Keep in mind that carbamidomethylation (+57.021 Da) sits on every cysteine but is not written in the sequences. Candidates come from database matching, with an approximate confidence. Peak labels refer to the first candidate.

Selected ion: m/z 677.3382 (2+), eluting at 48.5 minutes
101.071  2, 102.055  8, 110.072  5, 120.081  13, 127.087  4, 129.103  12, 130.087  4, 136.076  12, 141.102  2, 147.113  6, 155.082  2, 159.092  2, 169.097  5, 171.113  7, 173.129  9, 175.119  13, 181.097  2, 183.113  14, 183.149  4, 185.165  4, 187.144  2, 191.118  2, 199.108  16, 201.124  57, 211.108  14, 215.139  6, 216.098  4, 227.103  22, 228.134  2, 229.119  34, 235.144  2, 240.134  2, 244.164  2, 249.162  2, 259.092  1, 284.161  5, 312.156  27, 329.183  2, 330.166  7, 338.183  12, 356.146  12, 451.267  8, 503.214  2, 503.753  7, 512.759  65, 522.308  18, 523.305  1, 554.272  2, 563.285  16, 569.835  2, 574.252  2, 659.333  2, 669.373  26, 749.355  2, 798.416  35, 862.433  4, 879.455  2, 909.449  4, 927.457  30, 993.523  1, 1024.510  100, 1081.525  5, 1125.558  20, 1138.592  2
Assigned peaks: 175.119 [y1 +R]; 338.183 [y2 +Y]; 451.267 [y3 +I]; 522.308 [y4 +A]; 669.373 [y5 +F]; 798.416 [y6 +E]; 927.457 [y7 +E]; 1024.510 [y8 +P]; 512.759 [y8++]; 1125.558 [y9 +T]; 563.285 [y9++]; 229.119 [b2 +EV]; 330.166 [b3 +T]; 909.449 [y7-H2O]; 503.753 [y8-H2O++]; 554.272 [y9-H2O++]; 211.108 [b2-H2O]; 312.156 [b3-H2O]; 102.055 [a1]; 201.124 [a2]; 171.113 [int(TP-CO)]; 181.097 [int(TP-H2O)]; 199.108 [int(TP)]; 227.103 [int(PE)]; 259.092 [int(EE)]; 356.146 [int(PEE)]; 503.214 [int(PEEF)]; 574.252 [int(PEEFA)]; 120.081 [immonium F]; 136.076 [immonium Y]
Peptide: EVTPEEFAIYR
Confidence: 99%
Alternatives: none found
Chemical formula: C62H92N14O20; Error: +0.5 ppm; Share of listed intensity explained: 83%; Cleavages seen: 9 of 10; Precursor neutral mass: 1352.662 Da; Residues the ladder does not order: E1-V2

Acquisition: Proteolytic enzyme: trypsin.